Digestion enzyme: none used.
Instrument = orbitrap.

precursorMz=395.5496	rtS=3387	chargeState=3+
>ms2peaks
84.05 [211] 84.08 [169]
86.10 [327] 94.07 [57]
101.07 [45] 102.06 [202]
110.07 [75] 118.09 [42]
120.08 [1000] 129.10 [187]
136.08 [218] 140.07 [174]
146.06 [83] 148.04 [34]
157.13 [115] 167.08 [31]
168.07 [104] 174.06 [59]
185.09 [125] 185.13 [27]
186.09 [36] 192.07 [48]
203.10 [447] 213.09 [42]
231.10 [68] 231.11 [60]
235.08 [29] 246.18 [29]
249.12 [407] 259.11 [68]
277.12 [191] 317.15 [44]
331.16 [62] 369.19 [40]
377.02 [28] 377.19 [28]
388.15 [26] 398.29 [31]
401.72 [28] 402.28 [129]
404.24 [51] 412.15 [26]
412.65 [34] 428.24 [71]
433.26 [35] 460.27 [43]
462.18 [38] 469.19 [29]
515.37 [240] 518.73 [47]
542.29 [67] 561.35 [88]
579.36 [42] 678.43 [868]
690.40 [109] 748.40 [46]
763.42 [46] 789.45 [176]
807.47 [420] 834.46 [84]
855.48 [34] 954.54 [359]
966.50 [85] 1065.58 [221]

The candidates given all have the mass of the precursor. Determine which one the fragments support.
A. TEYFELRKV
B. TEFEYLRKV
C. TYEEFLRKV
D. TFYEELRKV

Answer: B
Matched b and y ions by option: 7 for A, 10 for B, 5 for C and 6 for D.

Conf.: 0.99
Ion assignments:
Imm-E-18: 84.05
Imm-K-17: 84.08
Imm-L/I: 86.10
Imm-E: 102.06
y1: 118.09
Imm-F: 120.08
Imm-Y: 136.08
a2: 203.10
b2-18: 213.09
b2: 231.10
y2: 246.18
internal EF-28: 249.12
internal EF-18: 259.11
internal EF: 277.12
internal LRK: 398.29
y3: 402.28
y6(2+): 404.24
internal YLR: 433.26
y4: 515.37
y8(2+): 542.29
internal YLRK: 561.35
y5: 678.43
y6: 807.47
y7: 954.54
y8-18: 1065.58